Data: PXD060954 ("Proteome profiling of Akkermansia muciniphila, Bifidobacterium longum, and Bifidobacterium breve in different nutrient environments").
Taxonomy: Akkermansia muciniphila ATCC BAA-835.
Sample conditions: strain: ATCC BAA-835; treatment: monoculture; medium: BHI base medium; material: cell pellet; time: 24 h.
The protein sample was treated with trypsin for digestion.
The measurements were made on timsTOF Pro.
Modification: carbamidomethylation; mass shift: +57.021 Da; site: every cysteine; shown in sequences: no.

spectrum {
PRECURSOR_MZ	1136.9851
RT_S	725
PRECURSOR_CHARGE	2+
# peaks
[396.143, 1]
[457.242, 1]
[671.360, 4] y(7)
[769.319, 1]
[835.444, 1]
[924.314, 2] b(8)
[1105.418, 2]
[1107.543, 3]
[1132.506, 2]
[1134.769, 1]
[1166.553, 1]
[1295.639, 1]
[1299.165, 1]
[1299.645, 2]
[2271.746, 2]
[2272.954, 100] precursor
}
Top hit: ESATCSQCGHGYTYPAGLDAK
Probability correct: 0.60